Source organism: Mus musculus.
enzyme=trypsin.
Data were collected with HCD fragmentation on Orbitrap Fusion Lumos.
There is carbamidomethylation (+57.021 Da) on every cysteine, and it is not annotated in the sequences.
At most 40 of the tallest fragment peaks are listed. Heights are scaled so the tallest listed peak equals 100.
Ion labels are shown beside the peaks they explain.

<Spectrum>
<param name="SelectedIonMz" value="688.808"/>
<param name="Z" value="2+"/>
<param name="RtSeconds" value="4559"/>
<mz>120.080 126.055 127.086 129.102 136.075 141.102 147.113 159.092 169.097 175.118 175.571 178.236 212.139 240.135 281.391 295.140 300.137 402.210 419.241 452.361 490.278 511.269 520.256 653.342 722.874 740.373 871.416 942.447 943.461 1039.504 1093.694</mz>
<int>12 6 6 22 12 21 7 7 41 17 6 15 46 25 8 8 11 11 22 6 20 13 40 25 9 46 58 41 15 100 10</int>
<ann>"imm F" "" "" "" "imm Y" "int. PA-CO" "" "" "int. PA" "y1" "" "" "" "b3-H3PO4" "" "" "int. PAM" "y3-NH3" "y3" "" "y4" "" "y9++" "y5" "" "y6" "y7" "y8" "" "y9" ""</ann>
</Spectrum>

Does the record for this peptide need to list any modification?
Yes, list phosphorylation on S2.

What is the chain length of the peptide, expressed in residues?
Residues: 12.

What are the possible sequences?
GS(+79.97)IPAMSYAPFR [near certain, 99%]

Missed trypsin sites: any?
None.

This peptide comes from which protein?
Ras/Rap GTPase-activating protein SynGAP (Syngap1, F6SEU4), residues 11 to 22.